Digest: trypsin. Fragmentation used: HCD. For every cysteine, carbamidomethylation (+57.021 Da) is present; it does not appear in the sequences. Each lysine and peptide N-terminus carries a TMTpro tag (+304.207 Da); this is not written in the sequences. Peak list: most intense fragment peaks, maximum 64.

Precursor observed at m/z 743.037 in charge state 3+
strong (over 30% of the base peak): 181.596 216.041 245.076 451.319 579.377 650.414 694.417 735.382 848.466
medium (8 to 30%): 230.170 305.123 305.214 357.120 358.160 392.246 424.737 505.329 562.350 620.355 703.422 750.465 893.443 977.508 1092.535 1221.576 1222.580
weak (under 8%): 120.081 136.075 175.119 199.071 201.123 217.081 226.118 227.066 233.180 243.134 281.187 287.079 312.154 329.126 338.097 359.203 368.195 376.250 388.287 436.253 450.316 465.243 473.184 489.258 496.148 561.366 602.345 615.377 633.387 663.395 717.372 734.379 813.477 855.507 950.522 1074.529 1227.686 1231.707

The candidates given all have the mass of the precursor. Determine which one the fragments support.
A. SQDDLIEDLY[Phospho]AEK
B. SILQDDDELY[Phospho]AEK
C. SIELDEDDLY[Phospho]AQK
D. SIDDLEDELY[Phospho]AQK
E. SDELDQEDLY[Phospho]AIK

D: SIDDLEDELY[Phospho]AQK. Matching b and y ions: 2 for A, 3 for B, 7 for C, 12 for D and 2 for E.

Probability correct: 0.99
Peak assignments: {"136.075": "immonium Y", "216.041": "immonium Y(ph)", "217.081": "int. ED-CO", "227.066": "int. ED-H2O", "243.134": "int. LE", "245.076": "int. ED", "305.214": "cleaved tag", "329.126": "int. LY[Phospho]-CO", "357.120": "int. LY[Phospho]", "358.160": "int. DLE", "392.246": "b1", "451.319": "y1", "473.184": "int. DDLE", "505.329": "b2", "561.366": "y2-H2O", "562.350": "y2-NH3", "579.377": "y2", "602.345": "b3-H2O", "620.355": "b3", "633.387": "y3-NH3", "650.414": "y3", "717.372": "b4-H2O", "735.382": "b4", "848.466": "b5", "893.443": "y4", "977.508": "b6", "1074.529": "b7-H2O", "1092.535": "b7", "1221.576": "b8", "1222.580": "b8 iso1"}